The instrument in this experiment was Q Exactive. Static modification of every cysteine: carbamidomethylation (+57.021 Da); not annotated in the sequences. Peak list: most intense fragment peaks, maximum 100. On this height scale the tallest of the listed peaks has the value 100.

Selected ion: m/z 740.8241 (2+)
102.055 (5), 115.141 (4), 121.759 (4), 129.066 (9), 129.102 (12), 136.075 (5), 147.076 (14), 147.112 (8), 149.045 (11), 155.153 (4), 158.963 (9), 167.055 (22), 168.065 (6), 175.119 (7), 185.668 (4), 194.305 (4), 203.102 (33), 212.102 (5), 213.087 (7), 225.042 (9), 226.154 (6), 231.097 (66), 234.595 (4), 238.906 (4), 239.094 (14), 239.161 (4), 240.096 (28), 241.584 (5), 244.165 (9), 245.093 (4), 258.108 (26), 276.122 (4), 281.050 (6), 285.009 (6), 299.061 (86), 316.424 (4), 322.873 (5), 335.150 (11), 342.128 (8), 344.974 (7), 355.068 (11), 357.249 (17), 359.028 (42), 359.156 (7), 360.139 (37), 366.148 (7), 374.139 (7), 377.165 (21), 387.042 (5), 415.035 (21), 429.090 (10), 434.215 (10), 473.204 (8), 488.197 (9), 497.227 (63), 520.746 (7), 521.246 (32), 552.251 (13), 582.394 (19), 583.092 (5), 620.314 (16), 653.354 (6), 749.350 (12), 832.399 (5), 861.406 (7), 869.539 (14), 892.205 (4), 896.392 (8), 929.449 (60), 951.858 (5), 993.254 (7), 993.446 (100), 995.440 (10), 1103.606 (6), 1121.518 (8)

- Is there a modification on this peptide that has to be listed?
  Yes. On the peptide: oxidation on M6.

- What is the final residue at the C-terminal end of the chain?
  R (arginine).

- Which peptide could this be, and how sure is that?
  TEEQPM(ox)EVSVCR - 99%

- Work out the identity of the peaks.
  imm. E: 102.055
y1: 175.119
a2: 203.102
b2-H2O: 213.087
b2: 231.097
y2: 335.150
b3-H2O: 342.128
b3: 360.139
internal-PM(ox)E: 374.139
y3: 434.215
internal-PM(ox)EV: 473.204
b4: 488.197
y8(2+): 497.227
y4: 521.246
y9-H2O(2+): 552.251
y5: 620.314
y6: 749.350
y7-CH4SO: 832.399
y7: 896.392
y8-CH4SO: 929.449
y8: 993.446
y9: 1121.518

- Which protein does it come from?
  Condensin-2 complex subunit H2 (NCAPH2, Q6IBW4), residues 220 to 231.